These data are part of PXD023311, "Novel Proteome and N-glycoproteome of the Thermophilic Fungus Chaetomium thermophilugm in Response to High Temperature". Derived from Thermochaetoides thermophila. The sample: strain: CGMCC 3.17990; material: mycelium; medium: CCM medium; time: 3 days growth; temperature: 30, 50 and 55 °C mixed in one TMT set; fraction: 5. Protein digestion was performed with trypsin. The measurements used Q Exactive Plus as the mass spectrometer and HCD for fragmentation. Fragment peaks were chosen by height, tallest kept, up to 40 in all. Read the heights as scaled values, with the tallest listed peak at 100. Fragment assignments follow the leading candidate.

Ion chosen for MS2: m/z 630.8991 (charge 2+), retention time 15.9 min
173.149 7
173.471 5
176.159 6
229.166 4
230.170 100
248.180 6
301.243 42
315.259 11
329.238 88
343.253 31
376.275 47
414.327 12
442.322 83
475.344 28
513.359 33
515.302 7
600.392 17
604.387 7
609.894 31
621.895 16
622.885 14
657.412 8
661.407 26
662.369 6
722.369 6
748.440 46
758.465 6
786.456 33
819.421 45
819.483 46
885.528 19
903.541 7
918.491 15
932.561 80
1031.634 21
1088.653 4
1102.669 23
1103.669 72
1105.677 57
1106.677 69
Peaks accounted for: cleaved tag = 230.17, b1 = 329.24, b2 = 442.32, y7 = 932.56, y1 = 376.28, y6 = 819.48, y5 = 748.44, a1 = 301.24, b6 = 786.46, b3 = 513.36, y2 = 475.34, y4 = 661.41, b7 = 885.53, b4 = 600.39, precursor-18(2+) = 621.90, a2 = 414.33, b5 = 657.41, y3 = 604.39, a6 = 758.47
Rank 1: (+229.16)-VIASGEVK(+229.16)
Conf.: 99%
Protein match: DUF7918 domain-containing protein (CTHT_0042800, G0SAM4) | Residues: 265-272 | Species: Chaetomium thermophilum | Residues whose order the peaks leave open: none